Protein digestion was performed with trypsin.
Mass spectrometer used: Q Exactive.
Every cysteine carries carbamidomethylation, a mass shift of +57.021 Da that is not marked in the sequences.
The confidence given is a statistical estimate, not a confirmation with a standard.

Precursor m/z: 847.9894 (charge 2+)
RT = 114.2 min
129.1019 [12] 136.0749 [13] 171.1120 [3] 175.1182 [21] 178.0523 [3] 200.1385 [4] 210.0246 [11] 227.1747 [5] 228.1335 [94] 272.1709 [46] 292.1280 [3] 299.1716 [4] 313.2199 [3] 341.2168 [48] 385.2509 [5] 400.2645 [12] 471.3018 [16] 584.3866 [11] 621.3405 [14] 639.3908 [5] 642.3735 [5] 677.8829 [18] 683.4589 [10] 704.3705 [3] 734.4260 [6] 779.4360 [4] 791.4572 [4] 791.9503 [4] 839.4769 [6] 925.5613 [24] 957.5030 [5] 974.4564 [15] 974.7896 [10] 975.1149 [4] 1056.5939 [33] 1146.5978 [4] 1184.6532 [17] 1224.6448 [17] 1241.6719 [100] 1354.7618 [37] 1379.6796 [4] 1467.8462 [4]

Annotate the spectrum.
175.1182 y1 +R; 272.1709 y2 +P; 400.2645 y3 +K; 471.3018 y4 +A; 584.3866 y5 +I; 683.4589 y6 +V; 925.5613 y8 +NQ; 1056.5939 y9 +M; 1184.6532 y10 +Q; 1241.6719 y11 +G; 621.3405 y11++; 1354.7618 y12 +L; 677.8829 y12++; 1467.8462 y13 +I; 734.4260 y13++; 228.1335 b2 +LN; 341.2168 b3 +I; 1224.6448 y11-NH3; 200.1385 a2; 313.2199 a3; 839.4769 p-NH3++; 171.1120 LG internal; 227.1747 IL internal; 299.1716 LGQ internal

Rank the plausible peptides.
{"LNILGQMNQVIAKPR": 0.99}